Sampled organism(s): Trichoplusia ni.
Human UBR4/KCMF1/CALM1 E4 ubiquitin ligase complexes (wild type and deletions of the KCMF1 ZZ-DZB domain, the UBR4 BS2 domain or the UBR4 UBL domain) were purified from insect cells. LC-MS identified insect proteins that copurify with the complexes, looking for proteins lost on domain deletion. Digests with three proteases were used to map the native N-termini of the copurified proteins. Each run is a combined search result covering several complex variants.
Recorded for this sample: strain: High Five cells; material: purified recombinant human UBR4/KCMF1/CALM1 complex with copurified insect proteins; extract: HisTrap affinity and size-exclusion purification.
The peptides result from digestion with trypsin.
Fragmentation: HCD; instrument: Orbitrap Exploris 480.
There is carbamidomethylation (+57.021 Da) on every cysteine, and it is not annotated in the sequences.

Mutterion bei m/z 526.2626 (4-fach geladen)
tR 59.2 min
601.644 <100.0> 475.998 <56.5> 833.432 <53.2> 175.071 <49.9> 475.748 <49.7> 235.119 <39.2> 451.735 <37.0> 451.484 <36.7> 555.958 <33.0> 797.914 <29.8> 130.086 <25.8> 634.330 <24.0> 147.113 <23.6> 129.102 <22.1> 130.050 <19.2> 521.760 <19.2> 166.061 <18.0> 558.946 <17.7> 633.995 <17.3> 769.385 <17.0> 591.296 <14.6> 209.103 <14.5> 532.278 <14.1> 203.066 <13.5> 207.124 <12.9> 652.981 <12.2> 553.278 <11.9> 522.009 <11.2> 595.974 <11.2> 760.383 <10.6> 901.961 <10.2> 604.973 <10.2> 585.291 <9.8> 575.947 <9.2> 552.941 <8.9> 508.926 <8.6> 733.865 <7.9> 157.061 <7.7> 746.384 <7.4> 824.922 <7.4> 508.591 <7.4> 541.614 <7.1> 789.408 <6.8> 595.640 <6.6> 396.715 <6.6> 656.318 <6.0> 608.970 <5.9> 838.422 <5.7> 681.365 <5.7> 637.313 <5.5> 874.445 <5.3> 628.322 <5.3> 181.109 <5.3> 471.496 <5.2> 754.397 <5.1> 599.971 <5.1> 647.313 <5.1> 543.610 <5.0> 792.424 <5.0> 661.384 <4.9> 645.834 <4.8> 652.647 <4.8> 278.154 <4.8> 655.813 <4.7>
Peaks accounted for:
147.113: y1 +K
278.154: y2 +M
661.384: y5 +QRV
792.424: y6 +M
396.715: y6++
754.397: y12++
797.914: y13++ +S
532.278: y13+++
833.432: y14++ +A
555.958: y14+++
901.961: y15++ +H
601.644: y15+++
451.484: y15++++
633.995: y16+++ +P
475.748: y16++++
203.066: b2 +DS
591.296: b11++
655.813: b12++ +E
575.947: b15+++ +MQR
608.970: b16+++ +V
652.647: b17+++ +M
129.102: y1-H2O
130.086: y1-NH3
789.408: y13-NH3++
824.922: y14-NH3++
175.071: a2
521.760: prec-H2O++++
522.009: prec-NH3++++
181.109: internal-HA-CO
207.124: internal-PH-CO
209.103: internal-HA
235.119: internal-PH
637.313: internal-PHASML
451.735: y15++++ isotope
475.998: y16++++ isotope
634.330: y16+++ isotope
656.318: b12++ isotope
Call: DSPHASMLRSVEMQRVMK
P(correct): 99%
Also possible: none
Mods: none
Formula: C86H148N28O27S3
Error: -0.9 ppm
Backbone bonds with an ion: 11 of 17
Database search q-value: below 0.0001
Source protein: Uncharacterized protein LOC113505135 (LOC113505135, A0A7E5WSA1)
Observed mass: 2101.021 Da
Order taken from the database: D1-S2, M7-V11, Q14-R15